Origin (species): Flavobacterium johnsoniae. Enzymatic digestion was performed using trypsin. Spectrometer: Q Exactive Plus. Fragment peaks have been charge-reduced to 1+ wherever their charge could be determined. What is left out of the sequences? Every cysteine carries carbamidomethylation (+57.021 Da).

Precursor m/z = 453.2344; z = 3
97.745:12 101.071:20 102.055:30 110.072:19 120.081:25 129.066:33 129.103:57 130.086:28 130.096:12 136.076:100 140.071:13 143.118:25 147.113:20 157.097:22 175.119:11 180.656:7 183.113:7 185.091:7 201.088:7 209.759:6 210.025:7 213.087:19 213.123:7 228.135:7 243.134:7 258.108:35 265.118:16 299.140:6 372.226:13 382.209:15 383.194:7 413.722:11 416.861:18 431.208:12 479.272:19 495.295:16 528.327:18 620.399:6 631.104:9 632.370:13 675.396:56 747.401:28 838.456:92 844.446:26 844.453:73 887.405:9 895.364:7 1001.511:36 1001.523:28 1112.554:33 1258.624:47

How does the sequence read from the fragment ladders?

Since the precursor at m/z 453.2344 has charge 3+, its neutral mass is 1356.681 Da.

We read the y series from the C-terminus, starting from water plus a proton (19.018):
y1 147.113: +128.095 = K
y3 372.226: +225.113 = a gap that may be P + Q (this step gives no order)
y4 528.327: +156.101 = R
y5 675.396: +147.069 = F
y6 838.456: +163.060 = Y
y7 1001.523: +163.067 = Y
y? 1258.624: +257.101 = a gap that may be A + W, or C(+57.02) + P, or E + Q (this step gives no order)
Whole peptide (MH+) minus the last y ion: 99.06 = V

Here is the b series, read from the N-terminus and starting from a proton (1.007):
b? 157.097: +156.090 = a gap that may be R, or G + V (this step gives no order)
b? 228.135: +71.038 = A

Between the cleavages of b 157.097 and y 1258.624, by the precursor mass: 57.03 = G
Between the cleavages of b 228.135 and y 1001.523, by the precursor mass: 129.04 = E

What the steps support is VGAEYYFR(225.113 Da)K; they leave the rest open.

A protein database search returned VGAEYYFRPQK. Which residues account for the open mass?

- PQ: calculated 225.111, observed 225.113
Its calculated mass is 1356.683 Da, and the precursor gives 1356.681.

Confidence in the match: 99%
Assigned peaks:
m/z 101.071: imm Q
m/z 102.055: imm E
m/z 120.081: imm F
m/z 129.066: internal GA
m/z 129.103: a2
m/z 130.086: y1-NH3
m/z 136.076: imm Y
m/z 147.113: y1
m/z 157.097: b2
m/z 201.088: internal AE
m/z 228.135: b3
m/z 258.108: internal GAE
m/z 372.226: y3
m/z 528.327: y4
m/z 675.396: y5
m/z 838.456: y6
m/z 1001.523: y7
m/z 1112.554: y8-H2O
m/z 1258.624: y10